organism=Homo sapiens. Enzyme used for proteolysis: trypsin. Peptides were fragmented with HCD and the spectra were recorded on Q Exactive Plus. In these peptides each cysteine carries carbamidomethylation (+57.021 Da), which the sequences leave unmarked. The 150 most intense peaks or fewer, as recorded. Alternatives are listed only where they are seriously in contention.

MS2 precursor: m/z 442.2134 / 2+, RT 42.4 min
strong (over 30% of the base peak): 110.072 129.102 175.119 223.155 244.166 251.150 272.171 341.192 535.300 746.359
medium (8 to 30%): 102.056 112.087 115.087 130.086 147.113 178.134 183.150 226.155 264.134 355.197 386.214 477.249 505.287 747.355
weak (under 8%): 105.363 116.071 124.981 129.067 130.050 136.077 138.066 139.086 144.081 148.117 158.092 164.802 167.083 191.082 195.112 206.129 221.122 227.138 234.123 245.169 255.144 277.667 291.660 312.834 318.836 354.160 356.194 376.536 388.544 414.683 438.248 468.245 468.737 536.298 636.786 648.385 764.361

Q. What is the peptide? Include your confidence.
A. HLPPS[Phospho]PR
How sure: 99%

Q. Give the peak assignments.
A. 110.072 imm. H, 112.087 imm. R-17, 158.092 y1-17, 175.119 y1, 195.112 PP internal, 223.155 a2, 251.150 b2, 255.144 y2-17, 272.171 y2, 341.192 y3-98, 438.248 y4-98, 535.300 y5-98, 648.385 y6-98, 746.359 y6

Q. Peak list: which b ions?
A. b2.

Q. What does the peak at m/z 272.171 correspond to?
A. m/z 272.171 corresponds to y2, i.e. the last 2 residues (PR), charge 1+.

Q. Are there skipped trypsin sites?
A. No, none.